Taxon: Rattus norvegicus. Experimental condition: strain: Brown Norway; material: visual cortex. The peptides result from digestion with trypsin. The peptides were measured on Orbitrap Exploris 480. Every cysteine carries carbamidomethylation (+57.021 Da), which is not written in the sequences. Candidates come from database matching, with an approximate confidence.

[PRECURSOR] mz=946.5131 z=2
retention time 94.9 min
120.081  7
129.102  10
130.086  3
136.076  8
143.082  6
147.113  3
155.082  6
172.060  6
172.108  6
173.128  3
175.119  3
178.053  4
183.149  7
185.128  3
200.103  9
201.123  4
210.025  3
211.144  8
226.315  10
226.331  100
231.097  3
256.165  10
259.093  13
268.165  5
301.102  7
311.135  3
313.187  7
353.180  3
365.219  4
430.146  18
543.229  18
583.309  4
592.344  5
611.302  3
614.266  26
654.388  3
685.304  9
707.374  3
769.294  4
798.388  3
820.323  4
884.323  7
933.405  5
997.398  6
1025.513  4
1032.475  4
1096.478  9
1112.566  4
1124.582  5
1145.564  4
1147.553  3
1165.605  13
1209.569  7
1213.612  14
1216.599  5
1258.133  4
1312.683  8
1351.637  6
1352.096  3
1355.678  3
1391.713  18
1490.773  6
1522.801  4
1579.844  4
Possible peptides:
1. QALGPLVTELYDVQAFK, probability 99%
Mods: none | Formula: C88H138N20O26 | Theoretical neutral mass: 1891.0091 Da | Error: +1.3 ppm | Backbone bonds with an ion: 10 of 16 | Protein's organism: Rattus norvegicus | Measured neutral mass: 1891.012 Da | Order not fixed by the main ion series: Q1-A2, P5-L6, E9-Y11, V13-Q14, A15-F16
Ions assigned:
120.081  7 <immonium F>
129.102  10 <y1-H2O>
130.086  3 <y1-NH3>
136.076  8 <immonium Y>
143.082  6 <?>
147.113  3 <y1>
155.082  6 <?>
172.060  6 <?>
172.108  6 <a2>
173.128  3 <?>
175.119  3 <?>
178.053  4 <?>
183.149  7 <?>
185.128  3 <?>
200.103  9 <b2>
201.123  4 <?>
210.025  3 <?>
211.144  8 <?>
226.315  10 <?>
226.331  100 <?>
231.097  3 <?>
256.165  10 <?>
259.093  13 <?>
268.165  5 <?>
301.102  7 <?>
311.135  3 <?>
313.187  7 <b3>
353.180  3 <b4-NH3>
365.219  4 <y3>
430.146  18 <?>
543.229  18 <?>
583.309  4 <?>
592.344  5 <y5>
611.302  3 <?>
614.266  26 <?>
654.388  3 <?>
685.304  9 <?>
707.374  3 <y6>
769.294  4 <?>
798.388  3 <?>
820.323  4 <?>
884.323  7 <?>
933.405  5 <?>
997.398  6 <?>
1025.513  4 <?>
1032.475  4 <?>
1096.478  9 <?>
1112.566  4 <y9>
1124.582  5 <?>
1145.564  4 <?>
1147.553  3 <?>
1165.605  13 <?>
1209.569  7 <?>
1213.612  14 <y10>
1216.599  5 <?>
1258.133  4 <?>
1312.683  8 <y11>
1351.637  6 <?>
1352.096  3 <?>
1355.678  3 <?>
1391.713  18 <?>
1490.773  6 <?>
1522.801  4 <y13>
1579.844  4 <y14>